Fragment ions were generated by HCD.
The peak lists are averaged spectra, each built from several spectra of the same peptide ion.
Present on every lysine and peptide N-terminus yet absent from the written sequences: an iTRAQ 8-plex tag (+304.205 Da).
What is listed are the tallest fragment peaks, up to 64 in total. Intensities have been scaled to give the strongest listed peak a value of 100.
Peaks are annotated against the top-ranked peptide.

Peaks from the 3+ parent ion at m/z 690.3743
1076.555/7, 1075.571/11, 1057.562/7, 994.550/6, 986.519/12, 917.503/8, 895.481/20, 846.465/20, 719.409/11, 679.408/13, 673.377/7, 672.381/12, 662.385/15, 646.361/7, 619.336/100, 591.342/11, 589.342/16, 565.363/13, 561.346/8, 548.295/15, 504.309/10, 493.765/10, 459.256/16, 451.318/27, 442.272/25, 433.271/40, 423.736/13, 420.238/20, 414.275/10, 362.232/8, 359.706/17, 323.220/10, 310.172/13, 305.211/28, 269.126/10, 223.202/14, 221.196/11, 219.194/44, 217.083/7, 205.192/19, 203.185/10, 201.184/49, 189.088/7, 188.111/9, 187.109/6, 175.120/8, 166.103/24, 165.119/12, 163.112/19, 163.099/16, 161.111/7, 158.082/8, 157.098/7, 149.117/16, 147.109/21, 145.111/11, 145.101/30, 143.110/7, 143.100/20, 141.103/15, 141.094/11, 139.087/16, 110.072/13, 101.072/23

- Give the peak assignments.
  451.318: y1
565.363: y2
679.408: y3
895.481: y5
994.550: y6
433.271: b1
504.309: b2
619.336: b3
846.465: b5
917.503: b6
1075.571: b8
662.385: y3-NH3
986.519: b7-H2O
1057.562: b8-H2O
591.342: a3
101.072: imm(Q)
305.211: tag ion

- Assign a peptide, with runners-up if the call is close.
  QADVQASAVSENNK - 99%

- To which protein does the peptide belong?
  Cytochrome c peroxidase Ccp (ccp, P37197), residues 36 to 49.

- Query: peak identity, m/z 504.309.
  For m/z 504.309, the assignment is b2: the first 2 residues (QA), charge 1+.

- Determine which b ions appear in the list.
  b1, b2, b3, b5, b6 and b8.

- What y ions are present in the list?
  y1, y2, y3, y5 and y6.